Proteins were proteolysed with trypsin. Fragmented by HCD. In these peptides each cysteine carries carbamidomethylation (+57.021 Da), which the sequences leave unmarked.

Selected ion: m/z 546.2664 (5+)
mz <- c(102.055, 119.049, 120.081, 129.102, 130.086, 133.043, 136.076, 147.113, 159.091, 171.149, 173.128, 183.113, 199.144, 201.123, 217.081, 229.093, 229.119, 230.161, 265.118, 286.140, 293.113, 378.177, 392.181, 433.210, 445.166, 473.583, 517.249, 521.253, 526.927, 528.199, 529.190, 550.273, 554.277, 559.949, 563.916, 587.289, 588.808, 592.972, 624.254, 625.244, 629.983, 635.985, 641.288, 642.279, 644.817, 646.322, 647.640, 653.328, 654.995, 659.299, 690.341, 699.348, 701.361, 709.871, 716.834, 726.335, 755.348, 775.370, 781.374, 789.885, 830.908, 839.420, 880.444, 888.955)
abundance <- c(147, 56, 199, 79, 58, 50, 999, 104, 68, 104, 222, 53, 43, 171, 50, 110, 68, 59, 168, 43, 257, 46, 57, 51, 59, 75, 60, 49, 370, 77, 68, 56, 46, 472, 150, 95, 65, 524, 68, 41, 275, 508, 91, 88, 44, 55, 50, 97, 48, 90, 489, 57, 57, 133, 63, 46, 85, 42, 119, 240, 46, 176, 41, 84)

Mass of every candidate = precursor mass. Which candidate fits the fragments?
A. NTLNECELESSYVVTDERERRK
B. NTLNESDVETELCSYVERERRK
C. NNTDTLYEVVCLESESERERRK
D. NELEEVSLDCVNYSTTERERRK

C
In terms of matched b and y ions, the counts are 2 for A, 4 for B, 17 for C and 2 for D.

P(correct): 99%
Matched peaks: 102.055 imm E, 129.102 y1-18, 130.086 y1-17, 133.043 imm C(cam), 136.076 imm Y, 147.113 y1, 171.149 internal VV-28, 199.144 internal VV, 201.123 internal EV-28, 217.081 internal TD, 229.093 b2, 229.119 internal EV, 230.161 y3^2, 265.118 internal YE-28, 293.113 internal YE, 392.181 internal YEV, 445.166 b4, 473.583 y11^3, 526.927 y12^3, 528.199 b5-18, 529.190 b5-17, 559.949 y13^3, 588.808 y9^2, 592.972 y14^3, 635.985 y15^3, 641.288 b6-18, 642.279 b6-17, 644.817 y10-17^2, 653.328 y10^2, 659.299 b6, 690.341 y16^3, 701.361 y11-17^2, 709.871 y11^2, 781.374 y12-17^2, 789.885 y12^2, 830.908 y13-17^2, 839.420 y13^2, 880.444 y14-17^2, 888.955 y14^2